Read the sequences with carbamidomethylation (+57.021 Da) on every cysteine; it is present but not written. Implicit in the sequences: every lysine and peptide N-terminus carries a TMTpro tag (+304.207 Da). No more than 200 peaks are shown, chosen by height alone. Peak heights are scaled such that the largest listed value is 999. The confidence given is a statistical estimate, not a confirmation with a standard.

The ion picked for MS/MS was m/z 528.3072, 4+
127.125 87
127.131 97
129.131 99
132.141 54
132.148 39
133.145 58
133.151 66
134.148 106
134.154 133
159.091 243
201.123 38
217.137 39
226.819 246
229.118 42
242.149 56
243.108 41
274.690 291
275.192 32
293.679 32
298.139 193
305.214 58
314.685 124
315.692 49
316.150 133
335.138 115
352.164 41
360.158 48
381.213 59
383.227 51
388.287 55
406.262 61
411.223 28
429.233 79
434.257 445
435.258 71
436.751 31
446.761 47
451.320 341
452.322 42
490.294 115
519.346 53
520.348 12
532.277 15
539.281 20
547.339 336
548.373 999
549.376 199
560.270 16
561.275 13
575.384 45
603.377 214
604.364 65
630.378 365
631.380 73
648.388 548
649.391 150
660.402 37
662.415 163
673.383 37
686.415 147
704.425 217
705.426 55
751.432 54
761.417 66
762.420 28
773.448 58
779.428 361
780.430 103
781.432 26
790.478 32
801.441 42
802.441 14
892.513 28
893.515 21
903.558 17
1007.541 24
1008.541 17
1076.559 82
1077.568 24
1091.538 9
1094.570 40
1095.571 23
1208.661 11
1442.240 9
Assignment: EITMLDSLLQNPK - 99%
Mods: only the fixed ones; Molecular formula: C81[13C]14H162N18[15N]4O28S; Precursor mass error: -0.2 ppm; Matched intensity: 75%; Order not shown by the fragments: none
Ion assignments: 451.32: y1, 548.37: y2, 274.69: y2 2+, 662.42: y3, 790.48: y4, 903.56: y5, 434.26: b1, 547.34: b2, 648.39: b3, 779.43: b4, 892.51: b5, 1007.54: b6, 1094.57: b7, 773.45: y4-NH3, 630.38: b3-H2O, 761.42: b4-H2O, 1076.56: b7-H2O, 406.26: a1, 519.35: a2, 751.43: a4, 201.12: int. SL, 229.12: int. LD, 242.15: int. LQ, 243.11: int. QN, 298.14: int. LDS-H2O, 316.15: int. LDS, 360.16: int. MLD, 429.23: int. LDSL, 305.21: tag ion, 127.13: tag reporter, 127.13: tag reporter, 129.13: tag reporter, 132.14: tag reporter, 132.15: tag reporter, 133.15: tag reporter, 133.15: tag reporter, 134.15: tag reporter, 134.15: tag reporter, 275.19: y2 2+ 13C, 435.26: b1 13C, 452.32: y1 13C, 520.35: a2 13C, 549.38: y2 13C, 631.38: b3-H2O 13C, 649.39: b3 13C, 762.42: b4-H2O 13C, 780.43: b4 13C, 781.43: b4 13C2, 893.52: b5 13C, 1008.54: b6 13C, 1077.57: b7-H2O 13C, 1095.57: b7 13C

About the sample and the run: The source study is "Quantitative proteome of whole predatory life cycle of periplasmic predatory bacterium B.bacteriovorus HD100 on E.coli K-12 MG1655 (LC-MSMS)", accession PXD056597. Sample from Bdellovibrio bacteriovorus HD100. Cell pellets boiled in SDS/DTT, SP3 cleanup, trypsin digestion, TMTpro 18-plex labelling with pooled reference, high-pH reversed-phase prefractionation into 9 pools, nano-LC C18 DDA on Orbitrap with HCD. Recorded for this sample: strain: HD100 and K-12 MG1655; material: cell pellet; genotype: wild type; medium: Ca/HEPES buffer. Enzyme: trypsin. Acquisition instrument: Orbitrap Fusion Lumos.